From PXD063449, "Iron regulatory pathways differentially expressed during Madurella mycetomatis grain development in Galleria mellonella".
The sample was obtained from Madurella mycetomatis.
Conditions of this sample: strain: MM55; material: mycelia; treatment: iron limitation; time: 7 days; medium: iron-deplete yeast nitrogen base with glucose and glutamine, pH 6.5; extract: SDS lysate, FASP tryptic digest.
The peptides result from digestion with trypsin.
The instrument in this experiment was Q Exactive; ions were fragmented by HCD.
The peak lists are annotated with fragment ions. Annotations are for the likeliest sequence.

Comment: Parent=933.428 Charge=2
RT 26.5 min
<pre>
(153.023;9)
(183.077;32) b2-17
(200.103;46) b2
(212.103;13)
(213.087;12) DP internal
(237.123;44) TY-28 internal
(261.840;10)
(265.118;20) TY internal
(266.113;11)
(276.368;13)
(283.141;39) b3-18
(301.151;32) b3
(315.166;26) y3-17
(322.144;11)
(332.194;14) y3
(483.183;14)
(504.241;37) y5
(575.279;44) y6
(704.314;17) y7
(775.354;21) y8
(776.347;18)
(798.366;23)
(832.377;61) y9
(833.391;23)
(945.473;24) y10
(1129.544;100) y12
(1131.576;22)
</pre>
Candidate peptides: {"AQTYGTDPSLGAEAGDQGK": 0.99}
Modifications: none | Matched intensity: 77% | Protein: Chorismate mutase (MMYC01_200144, A0A150ASH4) | Residues: 214-232 | Observed mass: 1864.841 Da | Order not fixed by the main ion series: A1-Q2, Y4-D7, P8-S9, G15-D16, Q17-K19